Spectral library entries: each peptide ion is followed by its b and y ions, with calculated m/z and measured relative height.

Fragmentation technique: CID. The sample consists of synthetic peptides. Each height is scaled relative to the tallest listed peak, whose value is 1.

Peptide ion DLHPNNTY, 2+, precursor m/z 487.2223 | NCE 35
-----
182.081/0.43 (y1);
229.118/0.02 (b2);
283.129/0.10 (y2);
366.177/0.13 (b3);
396.685/0.46 (b7²⁺);
397.172/0.16 (y3);
577.273/0.02 (b5);
608.267/0.08 (y5);
691.316/0.15 (b6);
745.326/0.03 (y6);
792.363/1.00 (b7)
-----

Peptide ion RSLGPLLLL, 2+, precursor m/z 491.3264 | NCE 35
-----
244.140/0.19 (b2);
245.186/0.22 (y2);
357.224/0.04 (b3);
358.270/0.04 (y3);
414.246/0.05 (b4);
425.779/1.00 (b8²⁺);
624.383/0.07 (b6);
625.428/0.02 (y6);
737.467/0.48 (b7);
738.512/0.18 (y7);
850.551/0.23 (b8)
-----

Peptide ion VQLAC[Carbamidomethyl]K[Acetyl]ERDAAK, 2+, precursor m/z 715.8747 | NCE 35
-----
218.150/0.05 (y2);
228.134/0.25 (b2);
289.187/0.28 (y3);
341.218/0.28 (b3);
345.182/0.02 (y6²⁺);
371.699/0.03 (b6²⁺);
404.214/0.08 (y4);
412.255/0.07 (b4);
430.235/0.02 (y7²⁺);
510.251/0.05 (y8²⁺);
514.271/0.02 (b8²⁺);
545.769/0.25 (y9²⁺);
560.315/0.37 (y5);
572.286/0.13 (b5);
602.311/1.00 (y10²⁺);
607.303/0.14 (b10²⁺);
642.822/0.10 (b11²⁺);
666.340/0.30 (y11²⁺);
689.358/0.24 (y6);
742.392/0.04 (b6);
859.463/0.28 (y7);
871.434/0.12 (b7);
1019.494/0.65 (y8);
1027.535/0.16 (b8);
1090.531/0.73 (y9);
1142.562/0.80 (b9);
1203.615/0.70 (y10);
1213.599/0.37 (b10);
1284.636/0.79 (b11)
-----

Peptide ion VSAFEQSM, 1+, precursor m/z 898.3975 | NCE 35
-----
365.149/0.10 (y3);
405.213/0.18 (b4);
494.192/0.15 (y4);
534.256/0.21 (b5);
641.260/0.30 (y5);
662.314/1.00 (b6);
712.297/0.24 (y6);
749.346/0.83 (b7);
799.329/0.04 (y7)
-----

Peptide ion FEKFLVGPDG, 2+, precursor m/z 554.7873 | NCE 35
-----
191.066/0.01 (y2);
277.118/0.17 (b2);
288.119/0.13 (y3);
345.140/0.84 (y4);
405.213/0.05 (b3);
444.209/0.26 (y5);
459.758/0.02 (b8²⁺);
517.271/0.19 (b9²⁺);
665.366/0.24 (b5);
704.361/0.13 (y7);
764.434/1.00 (b6);
821.456/0.11 (b7);
832.456/0.39 (y8);
961.499/0.02 (y9)
-----

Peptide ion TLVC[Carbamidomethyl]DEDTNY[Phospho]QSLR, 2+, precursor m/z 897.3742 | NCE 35
-----
314.207/0.06 (b3);
375.235/0.19 (y3);
474.238/0.04 (b4);
503.294/0.31 (y4);
538.724/0.04 (y8²⁺);
589.265/0.60 (b5);
603.245/0.06 (y9²⁺);
660.759/0.04 (y10²⁺);
718.308/0.09 (b6);
740.774/0.47 (y11²⁺);
746.323/0.22 (y5);
790.308/0.96 (y12²⁺);
833.335/0.68 (b7);
846.850/0.15 (y13²⁺);
860.366/1.00 (y6);
934.382/0.25 (b8);
961.414/0.35 (y7);
1048.425/0.09 (b9);
1076.441/0.43 (y8);
1205.483/0.82 (y9);
1291.455/0.13 (b10);
1320.510/0.36 (y10);
1419.513/0.06 (b11);
1480.541/0.23 (y11);
1506.545/0.01 (b12);
1579.609/0.11 (y12);
1619.630/0.11 (b13)
-----

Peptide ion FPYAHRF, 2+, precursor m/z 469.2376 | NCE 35
-----
166.086/0.02 (y1);
245.128/0.08 (b2);
322.187/0.07 (y2);
347.177/0.22 (y5²⁺);
386.698/0.13 (b6²⁺);
395.703/1.00 (y6²⁺);
408.192/0.05 (b3);
459.246/0.21 (y3);
479.229/0.02 (b4);
530.283/0.19 (y4);
616.288/0.02 (b5);
693.347/0.36 (y5);
772.389/0.03 (b6);
790.399/0.12 (y6)
-----

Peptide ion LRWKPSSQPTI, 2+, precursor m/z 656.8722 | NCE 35
-----
233.150/0.07 (y2);
270.192/0.09 (b2);
330.202/0.43 (y3);
428.245/0.07 (b7²⁺);
429.240/0.03 (y8²⁺);
456.272/0.05 (b3);
458.261/0.03 (y4);
492.275/0.06 (b8²⁺);
522.280/0.05 (y9²⁺);
540.801/0.17 (b9²⁺);
584.367/0.65 (b4);
591.325/0.36 (b10²⁺);
600.330/0.30 (y10²⁺);
632.325/0.02 (y6);
681.419/0.03 (b5);
729.378/0.44 (y7);
768.452/0.02 (b6);
855.484/0.07 (b7);
857.473/0.02 (y8);
983.542/1.00 (b8);
1043.552/0.05 (y9)
-----

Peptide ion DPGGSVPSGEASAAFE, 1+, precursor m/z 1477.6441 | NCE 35
-----
513.230/0.01 (b6);
697.315/0.02 (b8);
724.315/0.01 (y7);
754.337/0.01 (b9);
781.336/0.01 (y8);
883.379/0.05 (b10);
954.416/0.10 (b11);
965.421/1.00 (y10);
1041.448/0.08 (b12);
1064.490/0.09 (y11);
1112.485/0.25 (b13);
1151.521/0.02 (y12);
1183.523/0.36 (b14);
1208.543/0.03 (y13);
1265.564/0.24 (y14);
1330.591/0.43 (b15);
1362.617/0.07 (y15)
-----

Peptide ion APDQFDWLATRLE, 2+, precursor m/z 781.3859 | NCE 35
-----
412.183/0.04 (b4);
417.246/0.12 (y3);
518.293/0.25 (y4);
559.251/0.08 (b5);
589.330/0.46 (y5);
651.317/0.46 (b11²⁺);
674.278/0.29 (b6);
702.414/0.25 (y6);
707.859/0.42 (b12²⁺);
745.867/1.00 (y12²⁺);
860.357/0.04 (b7);
888.494/0.33 (y7);
973.441/0.12 (b8);
1003.521/0.29 (y8);
1044.479/0.08 (b9);
1150.589/0.21 (y9);
1301.627/0.04 (b11);
1393.675/0.04 (y11)
-----

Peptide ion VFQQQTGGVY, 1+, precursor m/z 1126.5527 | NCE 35
-----
375.203/0.01 (b3);
503.261/0.02 (b4);
624.299/0.04 (y6);
631.320/0.08 (b5);
732.367/0.07 (b6);
752.357/0.05 (y7);
789.389/0.05 (b7);
846.410/0.11 (b8);
880.416/0.05 (y8);
945.479/1.00 (b9)
-----

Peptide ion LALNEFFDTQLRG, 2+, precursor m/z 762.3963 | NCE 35
-----
232.140/0.05 (y2);
298.213/0.03 (b3);
345.224/0.15 (y3);
412.255/0.06 (b4);
473.283/0.20 (y4);
541.298/0.16 (b5);
556.772/0.02 (y9²⁺);
574.331/0.34 (y5);
613.794/0.09 (y10²⁺);
670.336/0.54 (y11²⁺);
688.366/0.18 (b6);
689.358/0.60 (y6);
705.854/0.11 (y12²⁺);
724.880/0.76 (b12²⁺);
835.435/0.10 (b7);
836.426/0.87 (y7);
950.462/0.18 (b8);
983.495/1.00 (y8);
1051.510/0.07 (b9);
1112.537/0.32 (y9);
1179.568/0.09 (b10);
1226.580/0.33 (y10);
1292.652/0.11 (b11);
1339.664/0.06 (y11)
-----

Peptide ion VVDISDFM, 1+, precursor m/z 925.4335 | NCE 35
-----
314.171/0.06 (b3);
412.154/0.04 (y3);
427.255/0.08 (b4);
499.186/0.05 (y4);
514.287/0.05 (b5);
612.270/0.06 (y5);
629.314/0.24 (b6);
727.297/0.07 (y6);
776.383/1.00 (b7)
-----

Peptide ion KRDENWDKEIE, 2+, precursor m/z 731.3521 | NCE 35
-----
261.145/0.01 (y2);
285.203/0.01 (b2);
400.230/0.05 (b3);
472.715/0.03 (b7²⁺);
518.282/0.14 (y4);
529.273/0.05 (b4);
536.762/0.11 (b8²⁺);
601.283/0.32 (b9²⁺);
633.309/0.03 (y5);
643.316/0.15 (b5);
657.826/1.00 (b10²⁺);
667.305/0.08 (y10²⁺);
819.388/0.01 (y6);
829.395/0.06 (b6);
933.431/0.02 (y7);
944.422/0.36 (b7);
1062.474/0.03 (y8);
1072.517/0.11 (b8);
1177.501/0.02 (y9);
1201.560/0.05 (b9)
-----